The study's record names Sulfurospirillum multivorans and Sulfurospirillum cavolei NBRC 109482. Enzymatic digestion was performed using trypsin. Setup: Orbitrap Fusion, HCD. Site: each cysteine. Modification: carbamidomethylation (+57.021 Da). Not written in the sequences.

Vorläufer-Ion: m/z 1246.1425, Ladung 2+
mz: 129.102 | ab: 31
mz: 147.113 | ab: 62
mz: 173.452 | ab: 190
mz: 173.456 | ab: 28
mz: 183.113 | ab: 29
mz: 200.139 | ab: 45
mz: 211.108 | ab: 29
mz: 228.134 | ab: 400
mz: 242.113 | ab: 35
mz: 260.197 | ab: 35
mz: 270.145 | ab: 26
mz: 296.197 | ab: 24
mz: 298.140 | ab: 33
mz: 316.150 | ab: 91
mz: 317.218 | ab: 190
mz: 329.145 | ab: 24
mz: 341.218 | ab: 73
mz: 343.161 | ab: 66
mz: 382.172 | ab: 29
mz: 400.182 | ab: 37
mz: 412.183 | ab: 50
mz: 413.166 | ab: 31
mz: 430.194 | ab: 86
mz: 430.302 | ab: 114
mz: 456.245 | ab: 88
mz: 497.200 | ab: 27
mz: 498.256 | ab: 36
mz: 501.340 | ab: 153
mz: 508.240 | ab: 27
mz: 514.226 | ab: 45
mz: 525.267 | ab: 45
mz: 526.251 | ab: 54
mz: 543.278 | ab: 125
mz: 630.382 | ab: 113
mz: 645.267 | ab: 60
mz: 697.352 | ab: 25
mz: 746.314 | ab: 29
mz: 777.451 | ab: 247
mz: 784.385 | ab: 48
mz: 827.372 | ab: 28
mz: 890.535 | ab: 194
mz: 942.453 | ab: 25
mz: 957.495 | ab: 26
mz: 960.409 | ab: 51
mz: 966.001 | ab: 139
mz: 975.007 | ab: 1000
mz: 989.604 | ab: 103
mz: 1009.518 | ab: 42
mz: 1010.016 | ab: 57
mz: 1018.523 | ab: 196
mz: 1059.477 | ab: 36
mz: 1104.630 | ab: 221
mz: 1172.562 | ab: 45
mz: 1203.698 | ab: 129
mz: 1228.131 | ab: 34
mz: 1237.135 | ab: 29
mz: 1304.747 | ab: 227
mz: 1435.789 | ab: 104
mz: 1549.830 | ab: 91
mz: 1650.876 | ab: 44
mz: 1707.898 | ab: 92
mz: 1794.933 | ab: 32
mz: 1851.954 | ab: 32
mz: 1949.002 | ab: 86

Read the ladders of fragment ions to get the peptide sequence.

For precursor m/z 1246.1425 and charge 2+: neutral mass 2490.270 Da.

The y series goes from the C-terminus, and its starting value is water plus a proton (19.018):
y1 147.113: +128.095 = K
y2 260.197: +113.084 = L/I
y3 317.218: +57.021 = G
y4 430.302: +113.084 = L/I
y5 501.340: +71.038 = A
y6 630.382: +129.042 = E
y7 777.451: +147.069 = F
y8 890.535: +113.084 = L/I
y9 989.604: +99.069 = V
y10 1104.630: +115.026 = D
y11 1203.698: +99.068 = V
y12 1304.747: +101.049 = T
y13 1435.789: +131.042 = M
y14 1549.830: +114.041 = N
y15 1650.876: +101.046 = T
y16 1707.898: +57.022 = G
y17 1794.933: +87.035 = S
y18 1851.954: +57.021 = G
y19 1949.002: +97.048 = P
Remaining mass between the last y ion and MH+: 542.28 = an unresolved gap

b-ion ladder, read starting at the N-terminus, from a single proton (1.007):
b2 228.134: +227.127 = a gap consistent with A + R, or L/I + N, or Q + V
b3 341.218: +113.084 = L/I
b4 456.245: +115.027 = D
b5 543.278: +87.033 = S
b7 697.352: +154.074 = a gap consistent with G + P
b8 784.385: +87.033 = S
b10 942.453: +158.068 = a gap consistent with A + S, or G + T

Together the steps give [227.127 Da]LDSPGSGTNMTVDVLFEALGLK, with each open stretch written as its mass. Any L could be I.

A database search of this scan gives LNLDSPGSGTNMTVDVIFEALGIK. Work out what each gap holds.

227.127 Da is LN, whose residues add up to 227.127.
Peptide mass: 2490.268 Da (calculated).

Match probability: 0.99
Ions assigned:
* 129.10 = y1-H2O
* 147.11 = y1
* 200.14 = a2
* 211.11 = b2-NH3
* 228.13 = b2
* 242.11 = int. SPG
* 260.20 = y2
* 298.14 = int. LDS-H2O
* 316.15 = int. LDS
* 317.22 = y3
* 329.15 = int. SPGS
* 341.22 = b3
* 343.16 = int. NLD
* 400.18 = int. PGSGT
* 430.19 = int. NLDS
* 430.30 = y4
* 456.25 = b4
* 501.34 = y5
* 514.23 = int. PGSGTN
* 525.27 = b5-H2O
* 526.25 = b5-NH3
* 543.28 = b5
* 630.38 = y6
* 697.35 = b7
* 777.45 = y7
* 784.39 = b8
* 890.54 = y8
* 942.45 = b10
* 966.00 = y19-H2O 2+
* 975.01 = y19 2+
* 989.60 = y9
* 1009.52 = y20-H2O 2+
* 1010.02 = y20-NH3 2+
* 1018.52 = y20 2+
* 1104.63 = y10
* 1203.70 = y11
* 1237.14 = parent-H2O 2+
* 1304.75 = y12
* 1435.79 = y13
* 1549.83 = y14
* 1650.88 = y15
* 1707.90 = y16
* 1794.93 = y17
* 1851.95 = y18
* 1949.00 = y19